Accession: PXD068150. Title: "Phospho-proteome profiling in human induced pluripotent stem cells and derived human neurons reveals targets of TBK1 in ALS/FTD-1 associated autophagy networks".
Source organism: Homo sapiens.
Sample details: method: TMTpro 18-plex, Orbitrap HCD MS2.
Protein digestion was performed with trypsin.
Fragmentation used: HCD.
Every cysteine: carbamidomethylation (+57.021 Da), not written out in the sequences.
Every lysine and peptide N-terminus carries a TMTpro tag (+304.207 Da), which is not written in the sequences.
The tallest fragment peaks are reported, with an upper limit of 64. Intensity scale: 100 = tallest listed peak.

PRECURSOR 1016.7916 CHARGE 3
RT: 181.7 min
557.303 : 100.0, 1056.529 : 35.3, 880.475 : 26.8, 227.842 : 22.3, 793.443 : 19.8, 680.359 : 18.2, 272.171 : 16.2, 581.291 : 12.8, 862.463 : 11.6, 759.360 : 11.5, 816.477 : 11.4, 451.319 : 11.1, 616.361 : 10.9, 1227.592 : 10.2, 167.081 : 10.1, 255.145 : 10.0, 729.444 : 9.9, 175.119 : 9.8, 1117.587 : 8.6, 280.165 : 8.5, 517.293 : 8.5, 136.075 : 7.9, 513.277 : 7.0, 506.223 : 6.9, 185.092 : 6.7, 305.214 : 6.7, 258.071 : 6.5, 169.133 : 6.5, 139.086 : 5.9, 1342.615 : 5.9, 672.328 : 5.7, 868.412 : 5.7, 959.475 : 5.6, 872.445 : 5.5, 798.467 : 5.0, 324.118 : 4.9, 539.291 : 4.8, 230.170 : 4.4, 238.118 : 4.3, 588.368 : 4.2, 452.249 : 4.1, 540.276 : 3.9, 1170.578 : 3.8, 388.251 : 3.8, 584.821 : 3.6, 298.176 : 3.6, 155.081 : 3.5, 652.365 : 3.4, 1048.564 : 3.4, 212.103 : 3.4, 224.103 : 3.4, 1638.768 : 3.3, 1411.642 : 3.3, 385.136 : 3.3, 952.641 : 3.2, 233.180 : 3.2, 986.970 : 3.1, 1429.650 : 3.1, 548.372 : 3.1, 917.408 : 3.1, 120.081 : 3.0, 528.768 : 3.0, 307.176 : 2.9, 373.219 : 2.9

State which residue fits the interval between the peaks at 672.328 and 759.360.
The step is 87.032; serine (S) has residue mass 87.032 and matches it.

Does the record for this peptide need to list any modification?
Yes - oxidation on M1, phosphorylation on S8 and phosphorylation on S13.

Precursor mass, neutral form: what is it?
A neutral mass of 3047.353 Da follows from (m/z − 1.00728) × 3.

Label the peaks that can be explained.
y1+: 175.119
y2+: 272.171
y3+: 373.219
y5+: 557.303
y6+: 672.328
y7+: 759.360
y8+: 872.445
y9+: 959.475
y10+: 1056.529
y10++: 528.768
y11+: 1170.578
y12+: 1227.592
y13+: 1342.615
y18++: 917.408
b1+: 452.249
b2+: 581.291
b3+: 680.359
b4+: 793.443
b5+: 880.475
b7+: 1048.564
y2-NH3+: 255.145
y5-H2O+: 539.291
y5-NH3+: 540.276
y14-H3PO4+: 1411.642
y17-H3PO4+: 1638.768
y18-H3PO4++: 868.412
b2-CH4SO+: 517.293
b3-CH4SO+: 616.361
b4-CH4SO+: 729.444
b5-CH4SO+: 816.477
b5-H2O+: 862.463
b8-H3PO4+: 1117.587
a3+: 652.365
PG internal: 155.081
SP-H2O internal: 167.081
SP internal: 185.092
NP internal: 212.103
LSP-H2O internal: 280.165
LSP internal: 298.176
whole tag: 305.214

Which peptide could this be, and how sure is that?
M(+15.99)EVLSPAS(+79.97)PGGLS(+79.97)DGNPSLSDPSTPR
ID confidence: 0.99